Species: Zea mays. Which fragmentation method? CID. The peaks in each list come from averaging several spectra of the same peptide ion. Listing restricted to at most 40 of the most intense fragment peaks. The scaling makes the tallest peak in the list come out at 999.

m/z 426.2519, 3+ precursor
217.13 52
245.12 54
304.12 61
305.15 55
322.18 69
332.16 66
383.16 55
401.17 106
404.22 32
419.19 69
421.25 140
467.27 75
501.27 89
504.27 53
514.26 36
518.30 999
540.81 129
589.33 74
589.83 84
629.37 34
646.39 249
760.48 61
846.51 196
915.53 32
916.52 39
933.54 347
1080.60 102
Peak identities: 518.30 y4, 933.54 y8, 646.39 y5, 846.51 y7, 421.25 y3, 540.81 y9 2+, 1080.60 y9, 501.27 y4-NH3, 589.83 y10 2+ isotope, 467.27 y8 2+, 589.33 y10 2+, 419.19 internal-PFSS, 322.18 y2, 332.16 internal-PFS, 305.15 y2-NH3, 245.12 internal-PF, 217.13 internal-PF-CO, 916.52 y8-NH3, 629.37 y5-NH3, 915.53 y8-H2O, 404.22 y3-NH3
Leading candidate: VPFSSLKPVFR
Confidence in the match: 99%
Modifications: none | Chemical formula: C62H97N15O14 | Theoretical neutral mass: 1275.7339 Da | Stretches of unproven order: S5-L6, F10-R11